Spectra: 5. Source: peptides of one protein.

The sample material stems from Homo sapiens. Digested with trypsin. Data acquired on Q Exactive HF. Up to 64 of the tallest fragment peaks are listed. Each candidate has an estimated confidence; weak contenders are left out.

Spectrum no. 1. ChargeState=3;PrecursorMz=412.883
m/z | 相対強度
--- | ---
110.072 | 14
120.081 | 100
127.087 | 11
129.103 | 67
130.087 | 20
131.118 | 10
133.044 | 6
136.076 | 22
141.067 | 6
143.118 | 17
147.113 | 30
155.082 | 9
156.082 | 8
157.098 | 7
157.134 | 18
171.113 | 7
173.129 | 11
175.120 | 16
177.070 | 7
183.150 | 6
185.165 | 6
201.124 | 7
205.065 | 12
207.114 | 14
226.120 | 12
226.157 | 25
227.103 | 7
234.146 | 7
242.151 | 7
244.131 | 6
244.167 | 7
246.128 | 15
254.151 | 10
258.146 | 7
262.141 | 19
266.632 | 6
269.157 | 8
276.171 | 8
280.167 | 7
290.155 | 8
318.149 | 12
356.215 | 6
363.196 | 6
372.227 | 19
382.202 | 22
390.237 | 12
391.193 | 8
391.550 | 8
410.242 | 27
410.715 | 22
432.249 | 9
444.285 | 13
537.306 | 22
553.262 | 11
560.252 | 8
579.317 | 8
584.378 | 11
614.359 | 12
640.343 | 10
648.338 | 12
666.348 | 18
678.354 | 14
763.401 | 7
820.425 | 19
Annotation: 147.113 = y1 +K | 262.141 = y2 +D | 390.237 = y3 +K | 537.306 = y4 +F | 269.157 = y4^2 | 666.348 = y5 +E | 763.401 = y6 +P | 382.202 = y6^2 | 820.425 = y7 +G | 410.715 = y7^2 | 205.065 = b2 +M[+15.9949]G | 318.149 = b3 +I | 129.103 = y1-H2O | 130.087 = y1-NH3 | 244.131 = y2-H2O | 372.227 = y3-H2O | 648.338 = y5-H2O | 141.067 = b2-CH4SO | 254.151 = b3-CH4SO | 410.242 = b5-CH4SO | 177.070 = a2 | 290.155 = a3 | 391.550 = p-CH4SO^3 | 127.087 = internal GP-CO | 143.118 = internal GI-CO | 155.082 = internal GP | 157.098 = internal VG | 171.113 = internal GI | 227.103 = internal PE | 276.171 = internal FK | 120.081 = F immonium
Call: M[+15.9949]GIVGPEFKDK [0.99]

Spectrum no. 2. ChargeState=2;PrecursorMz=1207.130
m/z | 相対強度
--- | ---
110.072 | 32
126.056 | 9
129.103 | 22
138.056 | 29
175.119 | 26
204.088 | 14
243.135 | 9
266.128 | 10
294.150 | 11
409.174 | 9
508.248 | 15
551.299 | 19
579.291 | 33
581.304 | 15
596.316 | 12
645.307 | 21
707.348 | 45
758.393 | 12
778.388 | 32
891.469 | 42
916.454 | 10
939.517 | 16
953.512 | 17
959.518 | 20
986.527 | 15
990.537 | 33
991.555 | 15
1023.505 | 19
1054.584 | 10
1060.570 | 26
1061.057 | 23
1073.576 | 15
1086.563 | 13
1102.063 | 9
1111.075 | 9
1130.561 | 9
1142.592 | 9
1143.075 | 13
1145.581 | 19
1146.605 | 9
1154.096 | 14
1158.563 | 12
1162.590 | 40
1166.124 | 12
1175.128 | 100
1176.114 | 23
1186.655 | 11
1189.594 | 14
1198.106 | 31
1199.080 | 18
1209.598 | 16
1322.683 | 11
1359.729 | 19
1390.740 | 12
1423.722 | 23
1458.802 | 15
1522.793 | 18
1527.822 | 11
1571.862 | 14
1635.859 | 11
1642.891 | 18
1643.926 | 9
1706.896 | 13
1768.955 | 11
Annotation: 294.150 = y2 +M[+15.9949]K | 409.174 = y3 +D | 508.248 = y4 +V | 645.307 = y5 +H | 758.393 = y6 +L | 1023.505 = y8 +HQ | 1209.598 = y9 +W | 1322.683 = y10 +L | 1423.722 = y11 +T | 1522.793 = y12 +V | 1635.859 = y13 +L | 1706.896 = y14 +A | 986.527 = y16^2 +HQ | 243.135 = b2 +LE | 579.291 = b5 +AQH | 707.348 = b6 +Q | 778.388 = b7 +A | 891.469 = b8 +L | 990.537 = b9 +V | 1390.740 = b12 +TLW | 1527.822 = b13 +H | 1768.955 = b15 +QL | 953.512 = b16^2 +H | 1060.570 = b18^2 +VD | 129.103 = y1-H2O | 581.304 = y5-CH4SO | 1359.729 = y11-CH4SO | 1458.802 = y12-CH4SO | 1073.576 = b10-H2O | 1186.655 = b11-H2O | 551.299 = a5 | 1175.128 = p-CH4SO^2 | 1198.106 = p-H2O^2 | 266.128 = internal QH | 110.072 = H immonium
Call: LEAQHQALVTLWHQLHVDM[+15.9949]K [0.99]

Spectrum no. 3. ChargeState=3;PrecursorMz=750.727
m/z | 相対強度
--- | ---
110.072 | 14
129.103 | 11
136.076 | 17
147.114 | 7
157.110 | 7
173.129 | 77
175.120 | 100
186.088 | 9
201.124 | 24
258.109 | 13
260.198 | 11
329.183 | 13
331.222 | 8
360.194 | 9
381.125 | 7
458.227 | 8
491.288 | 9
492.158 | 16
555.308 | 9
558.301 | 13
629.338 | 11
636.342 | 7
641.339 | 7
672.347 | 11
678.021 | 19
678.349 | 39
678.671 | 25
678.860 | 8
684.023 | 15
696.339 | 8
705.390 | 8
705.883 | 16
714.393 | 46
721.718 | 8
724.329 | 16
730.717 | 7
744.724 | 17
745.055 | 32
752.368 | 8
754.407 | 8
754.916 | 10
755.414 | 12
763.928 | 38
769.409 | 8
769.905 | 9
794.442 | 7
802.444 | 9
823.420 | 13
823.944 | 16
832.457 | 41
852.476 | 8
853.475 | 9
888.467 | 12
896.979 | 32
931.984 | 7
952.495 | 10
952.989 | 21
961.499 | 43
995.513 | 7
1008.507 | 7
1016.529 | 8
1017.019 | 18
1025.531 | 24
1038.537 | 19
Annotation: 175.120 = y1 +R | 331.222 = y2 +R | 629.338 = y10^2 | 714.393 = y12^2 +AV | 763.928 = y13^2 +V | 832.457 = y14^2 +H | 896.979 = y15^2 +E | 961.499 = y16^2 +E | 641.339 = y16^3 | 1025.531 = y17^2 +Q | 684.023 = y17^3 | 721.718 = y18^3 +L | 201.124 = b2 +SL | 329.183 = b3 +Q | 458.227 = b4 +E | 724.329 = b6 +EH | 1038.537 = b18^2 | 157.110 = y1-H2O | 705.390 = y12-H2O^2 | 705.883 = y12-NH3^2 | 754.916 = y13-H2O^2 | 755.414 = y13-NH3^2 | 823.944 = y14-NH3^2 | 888.467 = y15-NH3^2 | 952.495 = y16-H2O^2 | 952.989 = y16-NH3^2 | 1016.529 = y17-H2O^2 | 1017.019 = y17-NH3^2 | 173.129 = a2 | 696.339 = a6 | 744.724 = p-H2O^3 | 745.055 = p-NH3^3 | 258.109 = internal QE | 110.072 = H immonium
Call: SLQEEHVAVAQLREEAERR [0.99]

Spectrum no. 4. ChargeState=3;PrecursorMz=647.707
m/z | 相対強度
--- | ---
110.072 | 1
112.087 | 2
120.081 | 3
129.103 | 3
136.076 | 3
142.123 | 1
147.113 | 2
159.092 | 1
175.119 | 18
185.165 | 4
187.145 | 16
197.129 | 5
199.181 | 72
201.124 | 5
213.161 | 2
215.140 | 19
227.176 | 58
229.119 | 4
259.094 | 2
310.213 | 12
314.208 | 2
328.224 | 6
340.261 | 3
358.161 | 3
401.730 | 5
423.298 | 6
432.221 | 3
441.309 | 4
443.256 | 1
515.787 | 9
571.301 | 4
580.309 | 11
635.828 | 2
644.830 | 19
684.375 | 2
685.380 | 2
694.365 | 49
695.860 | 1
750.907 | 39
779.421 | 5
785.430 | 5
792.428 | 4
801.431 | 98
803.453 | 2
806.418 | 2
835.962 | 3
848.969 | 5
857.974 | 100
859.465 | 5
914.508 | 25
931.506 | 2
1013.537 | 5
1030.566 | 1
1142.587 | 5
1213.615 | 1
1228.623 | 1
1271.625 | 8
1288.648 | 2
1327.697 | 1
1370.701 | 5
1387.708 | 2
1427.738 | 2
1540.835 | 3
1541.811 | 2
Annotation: 175.119 = y1 +R | 432.221 = y3 +QE | 401.730 = y6^2 +TLR | 931.506 = y7 +E | 1030.566 = y8 +V | 515.787 = y8^2 | 580.309 = y9^2 +E | 1288.648 = y10 +E | 644.830 = y10^2 | 694.365 = y11^2 +V | 750.907 = y12^2 +I | 801.431 = y13^2 +T | 857.974 = y14^2 +I | 914.508 = y15^2 +L | 227.176 = b2 +IL | 340.261 = b3 +I | 441.309 = b4 +T | 571.301 = y4-NH3 | 684.375 = y5-NH3 | 785.430 = y6-NH3 | 1013.537 = y8-NH3 | 1142.587 = y9-NH3 | 1271.625 = y10-NH3 | 635.828 = y10-H2O^2 | 1370.701 = y11-NH3 | 792.428 = y13-H2O^2 | 848.969 = y14-H2O^2 | 423.298 = b4-H2O | 199.181 = a2 | 185.165 = internal IV-CO | 187.145 = internal IT-CO | 197.129 = internal IT-H2O | 201.124 = internal VE-CO | 213.161 = internal IV | 215.140 = internal IT | 229.119 = internal VE | 259.094 = internal EE | 310.213 = internal LIT-H2O | 314.208 = internal TIV | 328.224 = internal LIT | 358.161 = internal VEE | 112.087 = R-NH3 immonium
Call: ILITIVEEVETLRQER [0.99]

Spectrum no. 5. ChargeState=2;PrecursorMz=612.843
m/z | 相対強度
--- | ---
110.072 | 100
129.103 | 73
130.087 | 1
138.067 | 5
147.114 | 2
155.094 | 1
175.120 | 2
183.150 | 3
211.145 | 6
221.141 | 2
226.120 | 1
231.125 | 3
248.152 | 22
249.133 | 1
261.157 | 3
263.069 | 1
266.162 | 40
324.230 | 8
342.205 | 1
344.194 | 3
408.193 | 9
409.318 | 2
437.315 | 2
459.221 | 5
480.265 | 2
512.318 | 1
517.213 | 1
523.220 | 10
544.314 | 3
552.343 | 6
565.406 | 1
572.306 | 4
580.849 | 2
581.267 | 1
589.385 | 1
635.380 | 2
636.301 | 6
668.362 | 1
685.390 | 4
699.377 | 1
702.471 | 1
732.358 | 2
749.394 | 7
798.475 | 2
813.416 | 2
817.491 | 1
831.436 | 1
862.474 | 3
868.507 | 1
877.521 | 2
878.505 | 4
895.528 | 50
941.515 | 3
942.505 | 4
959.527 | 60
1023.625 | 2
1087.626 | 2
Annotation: 147.114 = y1 +K | 261.157 = y2 +N | 408.193 = y3 +M[+15.9949] | 523.220 = y4 +D | 636.301 = y5 +I | 749.394 = y6 +L | 862.474 = y7 +L | 959.527 = y8 +P | 480.265 = y8^2 | 1087.626 = y9 +K | 544.314 = y9^2 | 266.162 = b2 +HK | 589.385 = b5 +PLL | 702.471 = b6 +I | 817.491 = b7 +D | 129.103 = y1-H2O | 130.087 = y1-NH3 | 344.194 = y3-CH4SO | 459.221 = y4-CH4SO | 572.306 = y5-CH4SO | 685.390 = y6-CH4SO | 732.358 = y6-NH3 | 798.475 = y7-CH4SO | 895.528 = y8-CH4SO | 941.515 = y8-H2O | 942.505 = y8-NH3 | 1023.625 = y9-CH4SO | 512.318 = y9-CH4SO^2 | 248.152 = b2-H2O | 249.133 = b2-NH3 | 580.849 = p-CH4SO^2 | 183.150 = internal PL-CO | 211.145 = internal PL | 263.069 = internal DM[+15.9949] | 324.230 = internal PLL | 342.205 = internal LID | 437.315 = internal PLLI | 552.343 = internal PLLID | 699.377 = internal PLLIDM[+15.9949] | 110.072 = H immonium
Call: HKPLLIDM[+15.9949]NK [0.99]

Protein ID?
Plectin (PLEC, Q15149).